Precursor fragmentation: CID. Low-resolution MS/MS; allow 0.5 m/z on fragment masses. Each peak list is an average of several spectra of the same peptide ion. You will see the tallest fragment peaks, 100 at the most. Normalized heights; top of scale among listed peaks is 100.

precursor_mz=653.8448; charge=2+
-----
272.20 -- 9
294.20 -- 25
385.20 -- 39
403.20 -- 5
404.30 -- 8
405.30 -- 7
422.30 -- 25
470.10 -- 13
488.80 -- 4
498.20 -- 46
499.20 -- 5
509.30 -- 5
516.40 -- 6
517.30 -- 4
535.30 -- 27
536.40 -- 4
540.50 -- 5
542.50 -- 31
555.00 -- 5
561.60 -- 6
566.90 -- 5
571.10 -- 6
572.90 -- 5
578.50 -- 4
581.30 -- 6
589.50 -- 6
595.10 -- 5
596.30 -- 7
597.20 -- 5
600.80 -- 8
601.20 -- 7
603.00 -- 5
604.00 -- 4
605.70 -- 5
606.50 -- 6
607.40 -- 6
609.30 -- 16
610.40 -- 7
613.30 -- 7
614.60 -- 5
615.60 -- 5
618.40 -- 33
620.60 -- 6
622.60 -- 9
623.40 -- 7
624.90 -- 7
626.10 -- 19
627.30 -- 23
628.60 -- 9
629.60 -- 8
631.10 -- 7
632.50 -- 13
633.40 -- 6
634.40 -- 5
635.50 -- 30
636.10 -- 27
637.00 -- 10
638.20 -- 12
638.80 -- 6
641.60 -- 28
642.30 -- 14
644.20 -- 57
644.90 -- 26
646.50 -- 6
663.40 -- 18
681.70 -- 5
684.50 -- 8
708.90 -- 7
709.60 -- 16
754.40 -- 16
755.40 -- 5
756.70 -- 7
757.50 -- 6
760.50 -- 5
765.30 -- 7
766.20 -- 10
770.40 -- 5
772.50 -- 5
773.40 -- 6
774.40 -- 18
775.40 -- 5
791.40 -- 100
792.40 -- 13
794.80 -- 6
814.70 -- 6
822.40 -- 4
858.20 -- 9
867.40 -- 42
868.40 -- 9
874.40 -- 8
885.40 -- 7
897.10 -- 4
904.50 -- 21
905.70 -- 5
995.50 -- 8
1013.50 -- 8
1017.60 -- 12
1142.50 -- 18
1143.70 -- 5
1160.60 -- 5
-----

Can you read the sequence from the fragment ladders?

For precursor m/z 653.8448 and charge 2+: neutral mass 1305.675 Da.

Series: y; read from: C-terminus; start: water plus a proton (19.018):
y2 294.20: +275.18 = possibly F + K/Q, or K/Q + M(+15.99) (order not shown)
y3 422.30: +128.10 = K/Q
y4 535.30: +113.00 = L/I
y5 663.40: +128.10 = K/Q
y6 791.40: +128.00 = K/Q
y7 904.50: +113.10 = L/I
y8 1017.60: +113.10 = L/I
The whole peptide (MH+) lies 289.08 above the last y ion, matching possibly C + W (order not shown)

b ions read from the N-terminal end; the starting point is a proton (1.007):
b 403.20: +402.19 = residues not identified by this step
b 644.20: +241.00 = possibly K/Q + L/I (order not shown)
b 885.40: +241.20 = possibly K/Q + L/I (order not shown)
b 1013.50: +128.10 = K/Q
Beyond the last b ion, up to the whole peptide (MH+, less water): 275.17 = possibly F + K/Q, or K/Q + M(+15.99) (order not shown)

Sequence with mass gaps: <289.08>LL(K/Q)(K/Q)L(K/Q)<275.18>. Leu and Ile weigh the same, so both are written L.

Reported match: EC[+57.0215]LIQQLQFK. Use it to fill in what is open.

289.08: EC[+57.0215], 289.073 by calculation
275.18: FK, 275.163 by calculation
The peptide's calculated mass is 1305.675 Da.

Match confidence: near certain, 99%
Peaks accounted for: y2 = 294.20, b3-H2O = 385.20, b3 = 403.20, y3 = 422.30, b4-H2O = 498.20, b4-H2O 13C = 499.20, y4 = 535.30, y4 13C = 536.40, b5-NH3 = 627.30, b5 = 644.20, precursor-H2O++ = 644.90, y5 = 663.40, b6-H2O = 754.40, y6-NH3 = 774.40, y6-NH3 13C = 775.40, y6 = 791.40, y6 13C = 792.40, b7-H2O = 867.40, b7 = 885.40, y7 = 904.50, b8-H2O = 995.50, b8 = 1013.50, y8 = 1017.60, b9-H2O = 1142.50, b9-H2O 13C = 1143.70